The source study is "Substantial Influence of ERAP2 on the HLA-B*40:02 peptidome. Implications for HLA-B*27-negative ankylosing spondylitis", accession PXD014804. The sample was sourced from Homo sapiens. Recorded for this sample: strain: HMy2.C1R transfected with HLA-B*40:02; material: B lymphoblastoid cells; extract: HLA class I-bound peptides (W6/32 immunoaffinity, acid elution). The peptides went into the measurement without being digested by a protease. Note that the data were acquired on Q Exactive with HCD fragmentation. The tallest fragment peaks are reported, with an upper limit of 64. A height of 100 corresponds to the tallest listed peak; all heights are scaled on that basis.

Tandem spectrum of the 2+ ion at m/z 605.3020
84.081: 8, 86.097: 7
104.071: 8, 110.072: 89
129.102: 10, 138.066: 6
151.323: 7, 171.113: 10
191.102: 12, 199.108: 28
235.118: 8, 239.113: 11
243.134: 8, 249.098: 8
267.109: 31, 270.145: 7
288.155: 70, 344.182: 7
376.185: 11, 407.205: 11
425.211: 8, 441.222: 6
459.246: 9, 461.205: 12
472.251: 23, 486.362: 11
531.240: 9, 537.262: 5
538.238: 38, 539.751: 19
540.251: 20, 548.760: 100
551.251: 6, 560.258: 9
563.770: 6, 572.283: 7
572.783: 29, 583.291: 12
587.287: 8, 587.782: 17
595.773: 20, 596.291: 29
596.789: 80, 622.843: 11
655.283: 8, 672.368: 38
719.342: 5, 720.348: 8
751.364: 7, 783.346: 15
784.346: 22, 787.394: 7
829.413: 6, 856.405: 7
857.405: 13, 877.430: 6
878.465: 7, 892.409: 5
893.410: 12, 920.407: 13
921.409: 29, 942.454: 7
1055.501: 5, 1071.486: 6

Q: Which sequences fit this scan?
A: HERDGRPTEL
P(correct): 0.99
Other contenders: n/a

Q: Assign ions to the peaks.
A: 86.097 (imm(L/I)), 110.072 (imm(H)), 171.113 (internal PT-CO), 199.108 (internal PT), 239.113 (a2), 243.134 (y2-H2O), 249.098 (b2-H2O), 267.109 (b2), 344.182 (y3-H2O), 376.185 (b6^2), 459.246 (y4), 472.251 (y8^2), 531.240 (b9-NH3^2), 538.238 (b4), 539.751 (b9^2), 540.251 (b9^2 M+1), 596.291 (precursor-H2O^2), 596.789 (precursor-NH3^2), 672.368 (y6), 751.364 (b6), 787.394 (y7)
Probable co-eluting peptide: HEM[Oxidation]QIQHPTA (2+), giving 191.102 (y2), 288.155 (y3), 655.283 (b5), 783.346 (b6), 920.407 (b7)